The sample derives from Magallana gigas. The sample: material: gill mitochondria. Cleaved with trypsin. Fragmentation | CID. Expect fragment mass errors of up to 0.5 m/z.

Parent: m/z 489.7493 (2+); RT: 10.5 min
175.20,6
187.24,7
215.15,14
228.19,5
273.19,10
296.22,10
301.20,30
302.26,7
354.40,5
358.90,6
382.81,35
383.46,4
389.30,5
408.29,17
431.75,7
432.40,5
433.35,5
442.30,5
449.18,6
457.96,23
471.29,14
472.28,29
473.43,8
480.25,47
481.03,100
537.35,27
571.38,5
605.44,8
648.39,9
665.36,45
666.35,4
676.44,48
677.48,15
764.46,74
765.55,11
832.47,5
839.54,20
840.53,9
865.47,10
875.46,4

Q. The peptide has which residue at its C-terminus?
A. Residue: lysine (K).

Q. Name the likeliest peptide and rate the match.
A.
#1 LTVQEGGM[Oxidation]K [0.99]

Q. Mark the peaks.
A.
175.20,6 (none)
187.24,7 (a2)
215.15,14 (b2)
228.19,5 (none)
273.19,10 (none)
296.22,10 (b3-H2O)
301.20,30 (none)
302.26,7 (none)
354.40,5 (none)
358.90,6 (none)
382.81,35 (y7++)
383.46,4 (none)
389.30,5 (none)
408.29,17 (y4)
431.75,7 (none)
432.40,5 (none)
433.35,5 (y8++)
442.30,5 (b4)
449.18,6 (none)
457.96,23 (none)
471.29,14 (none)
472.28,29 (none)
473.43,8 (none)
480.25,47 (none)
481.03,100 (parent-H2O++)
537.35,27 (y5)
571.38,5 (b5)
605.44,8 (none)
648.39,9 (y6-NH3)
665.36,45 (y6)
666.35,4 (y6 13C)
676.44,48 (none)
677.48,15 (none)
764.46,74 (y7)
765.55,11 (y7 13C)
832.47,5 (b8)
839.54,20 (none)
840.53,9 (none)
865.47,10 (y8)
875.46,4 (none)

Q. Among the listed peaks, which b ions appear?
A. b2, b4, b5 and b8.

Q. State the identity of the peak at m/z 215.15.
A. Identity of m/z 215.15: b2 - the first 2 residues (LT), charge 1+.

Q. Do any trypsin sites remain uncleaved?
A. Missed cleavages: none.

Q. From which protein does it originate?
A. Phosphate carrier protein, mitochondrial (CGI_10012871, K1QYT5), residues 250 to 258 (shared; other genes: 1).